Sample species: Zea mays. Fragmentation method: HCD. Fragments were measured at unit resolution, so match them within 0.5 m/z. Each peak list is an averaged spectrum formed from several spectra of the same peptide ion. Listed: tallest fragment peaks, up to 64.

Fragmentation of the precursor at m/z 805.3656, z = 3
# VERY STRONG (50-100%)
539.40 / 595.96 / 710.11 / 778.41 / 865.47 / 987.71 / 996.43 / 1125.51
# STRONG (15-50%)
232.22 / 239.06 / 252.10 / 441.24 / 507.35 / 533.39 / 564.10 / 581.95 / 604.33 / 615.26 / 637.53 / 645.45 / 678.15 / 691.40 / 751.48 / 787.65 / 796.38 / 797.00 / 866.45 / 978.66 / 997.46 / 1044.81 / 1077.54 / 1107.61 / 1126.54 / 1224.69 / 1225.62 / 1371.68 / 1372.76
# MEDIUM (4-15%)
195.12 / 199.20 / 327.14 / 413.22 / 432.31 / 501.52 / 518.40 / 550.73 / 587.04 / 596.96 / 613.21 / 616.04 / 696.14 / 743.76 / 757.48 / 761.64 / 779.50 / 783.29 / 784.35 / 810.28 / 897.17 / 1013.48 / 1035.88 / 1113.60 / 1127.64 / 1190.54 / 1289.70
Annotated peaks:
539.40 → b10++
865.47 → y9+
987.71 → y20++
1125.51 → y11+
996.43 → y10+
595.96 → b11++
778.41 → y8+
710.11 → b13++
1126.54 → y11+ isotope
866.45 → y9+ isotope
997.46 → y10+ isotope
645.45 → b12++
1077.54 → b10+
691.40 → y7+
533.39 → y5+
441.24 → b3+
604.33 → y6+
1044.81 → y21++
232.22 → y2+
1224.69 → y12+
432.31 → y4+
327.14 → b2+
1289.70 → b12+
613.21 → y12++
587.04 → b11-H2O++
897.17 → b17-H2O++
1190.54 → b11+
413.22 → a3+
779.50 → y8+ isotope
Peptide candidates:
* (ac)-M(ox)HNPRPGGGDIVEMSSSATAEGR (prob. 99%)
Chemical formula: C96H156N32O37S2 | Monoisotopic mass: 2413.0751 Da | Share of listed intensity explained: 62% | Bond coverage: 13 of 22